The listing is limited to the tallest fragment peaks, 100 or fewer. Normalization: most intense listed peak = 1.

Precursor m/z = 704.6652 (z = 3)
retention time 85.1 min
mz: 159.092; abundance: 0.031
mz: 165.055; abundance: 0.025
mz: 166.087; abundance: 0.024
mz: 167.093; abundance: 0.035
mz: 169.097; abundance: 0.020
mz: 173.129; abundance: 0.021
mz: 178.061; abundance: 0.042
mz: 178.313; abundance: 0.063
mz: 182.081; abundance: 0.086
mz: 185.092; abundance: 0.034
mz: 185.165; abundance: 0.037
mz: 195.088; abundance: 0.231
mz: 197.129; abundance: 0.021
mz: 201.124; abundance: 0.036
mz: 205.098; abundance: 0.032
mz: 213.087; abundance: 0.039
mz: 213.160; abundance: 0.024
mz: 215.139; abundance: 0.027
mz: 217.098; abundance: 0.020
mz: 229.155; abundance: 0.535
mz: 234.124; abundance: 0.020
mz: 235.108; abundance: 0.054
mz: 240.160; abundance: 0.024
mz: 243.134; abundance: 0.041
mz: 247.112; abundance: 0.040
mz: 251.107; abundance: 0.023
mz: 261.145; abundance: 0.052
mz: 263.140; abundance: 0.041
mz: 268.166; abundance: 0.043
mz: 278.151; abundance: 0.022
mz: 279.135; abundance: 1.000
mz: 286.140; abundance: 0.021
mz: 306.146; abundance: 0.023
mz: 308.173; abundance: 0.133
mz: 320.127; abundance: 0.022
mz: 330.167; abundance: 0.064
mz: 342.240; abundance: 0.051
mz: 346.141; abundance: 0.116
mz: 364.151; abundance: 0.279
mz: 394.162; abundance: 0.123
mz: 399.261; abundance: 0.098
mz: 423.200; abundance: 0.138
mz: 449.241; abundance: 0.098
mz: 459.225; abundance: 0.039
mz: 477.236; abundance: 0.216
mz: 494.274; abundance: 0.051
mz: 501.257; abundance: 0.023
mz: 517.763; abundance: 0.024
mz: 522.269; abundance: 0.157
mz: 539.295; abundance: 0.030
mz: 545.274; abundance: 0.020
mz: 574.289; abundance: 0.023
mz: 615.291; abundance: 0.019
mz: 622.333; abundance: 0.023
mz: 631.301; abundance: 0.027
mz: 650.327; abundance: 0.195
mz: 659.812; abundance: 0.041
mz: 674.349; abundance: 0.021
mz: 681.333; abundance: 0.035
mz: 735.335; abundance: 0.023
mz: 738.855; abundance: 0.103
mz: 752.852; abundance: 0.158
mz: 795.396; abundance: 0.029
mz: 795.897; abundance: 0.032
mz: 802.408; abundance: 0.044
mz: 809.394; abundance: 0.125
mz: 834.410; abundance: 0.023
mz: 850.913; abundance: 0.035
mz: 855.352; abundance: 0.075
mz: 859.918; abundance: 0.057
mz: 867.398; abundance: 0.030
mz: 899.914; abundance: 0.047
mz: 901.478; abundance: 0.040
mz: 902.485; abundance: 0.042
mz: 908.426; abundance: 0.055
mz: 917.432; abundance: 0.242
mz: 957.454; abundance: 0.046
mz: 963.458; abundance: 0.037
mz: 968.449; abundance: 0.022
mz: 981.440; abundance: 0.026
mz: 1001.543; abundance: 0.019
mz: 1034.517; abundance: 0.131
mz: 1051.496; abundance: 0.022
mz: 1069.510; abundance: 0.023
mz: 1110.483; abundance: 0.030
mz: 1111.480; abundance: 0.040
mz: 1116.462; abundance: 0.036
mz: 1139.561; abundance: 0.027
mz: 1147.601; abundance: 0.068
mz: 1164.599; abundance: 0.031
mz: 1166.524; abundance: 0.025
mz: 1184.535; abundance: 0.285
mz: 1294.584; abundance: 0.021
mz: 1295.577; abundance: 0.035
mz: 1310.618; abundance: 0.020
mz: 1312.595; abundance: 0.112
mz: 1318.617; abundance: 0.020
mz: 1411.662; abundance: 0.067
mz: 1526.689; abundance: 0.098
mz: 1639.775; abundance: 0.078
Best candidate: GHLDVQPADRGDGWLTDPY [confident]
Mods: none; Elemental formula: C93H134N26O31; Theoretical neutral mass: 2110.9708 Da; Bond coverage: 14 of 18; Protein match: Beta-Ala-His dipeptidase (CNDP1, Q96KN2); Taxon: Homo sapiens; Stretches of unproven order: G1-H2, P7-A8, D9-R10, G11-D12
Matched peaks: y(1) (182.08), y(2) (279.14), y(3) (394.16), y(11) (1294.58), b(2) (195.09), b(3) (308.17), b(4) (423.20), b(5) (522.27), b(6) (650.33), b(10)++ (545.27), b(12)++ (631.30), b(13) (1318.62), b(13)++ (659.81), b(14)++ (752.85), b(15)++ (809.39), b(16)++ (859.92), b(17)++ (917.43), b(16)-H2O++ (850.91), b(17)-H2O++ (908.43), a(2) (167.09), a(5) (494.27), a(6) (622.33), int. PA (169.10), int. DP-CO (185.09), int. LT-H2O (197.13), int. DP (213.09), int. LT (215.14), int. LTD (330.17), W immonium (159.09)

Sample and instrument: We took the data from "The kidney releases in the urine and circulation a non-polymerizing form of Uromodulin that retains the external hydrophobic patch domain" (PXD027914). The sample was prepared from Homo sapiens. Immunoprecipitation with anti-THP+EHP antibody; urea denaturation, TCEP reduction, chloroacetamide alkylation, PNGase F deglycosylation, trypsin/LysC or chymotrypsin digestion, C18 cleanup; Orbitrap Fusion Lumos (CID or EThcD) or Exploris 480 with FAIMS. The sample: method: Orbitrap Fusion Lumos, chymotrypsin digest, EThcD. The protease here was chymotrypsin. Which fragmentation method? HCD.